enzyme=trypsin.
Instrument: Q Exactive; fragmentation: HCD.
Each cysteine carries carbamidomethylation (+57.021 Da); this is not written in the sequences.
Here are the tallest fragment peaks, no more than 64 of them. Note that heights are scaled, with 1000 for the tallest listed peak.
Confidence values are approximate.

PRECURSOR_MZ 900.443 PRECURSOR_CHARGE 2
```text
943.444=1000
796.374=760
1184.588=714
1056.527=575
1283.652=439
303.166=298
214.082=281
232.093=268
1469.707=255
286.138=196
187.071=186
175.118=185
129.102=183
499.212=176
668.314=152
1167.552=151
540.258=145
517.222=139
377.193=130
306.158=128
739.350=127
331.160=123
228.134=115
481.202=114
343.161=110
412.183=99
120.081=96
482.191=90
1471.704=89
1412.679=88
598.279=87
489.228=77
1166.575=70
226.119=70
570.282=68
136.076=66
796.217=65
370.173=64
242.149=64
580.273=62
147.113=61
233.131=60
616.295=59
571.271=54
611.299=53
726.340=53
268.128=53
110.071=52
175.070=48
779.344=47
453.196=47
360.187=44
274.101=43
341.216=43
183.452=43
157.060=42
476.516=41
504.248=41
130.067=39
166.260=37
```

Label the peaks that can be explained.
175.118 -> y1 +R | 306.158 -> y2 +M | 377.193 -> y3 +A | 540.258 -> y4 +Y | 668.314 -> y5 +Q | 739.350 -> y6 +A | 796.374 -> y7 +G | 943.444 -> y8 +F | 1056.527 -> y9 +L | 1184.588 -> y10 +Q | 1283.652 -> y11 +V | 1412.679 -> y12 +E | 1469.707 -> y13 +G | 175.070 -> b2 +SS | 232.093 -> b3 +G | 331.160 -> b4 +V | 517.222 -> b6 +GE | 616.295 -> b7 +V | 779.344 -> y7-NH3 | 1167.552 -> y10-NH3 | 157.060 -> b2-H2O | 214.082 -> b3-H2O | 370.173 -> b5-H2O | 499.212 -> b6-H2O | 598.279 -> b7-H2O | 726.340 -> b8-H2O | 303.166 -> a4 | 489.228 -> a6 | 187.071 -> internal GE | 228.134 -> internal VQ | 242.149 -> internal QL | 268.128 -> internal VGE-H2O | 286.138 -> internal VGE | 341.216 -> internal VQL | 343.161 -> internal GVGE | 120.081 -> immonium F | 136.076 -> immonium Y

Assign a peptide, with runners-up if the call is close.
  SSGVGEVQLFGAQYAMR (confidence 0.99)

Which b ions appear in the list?
b2, b3, b4, b6 and b7.

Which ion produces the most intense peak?
The signal at m/z 943.444 corresponds to y8, namely the last 8 residues (FGAQYAMR), charge 1+.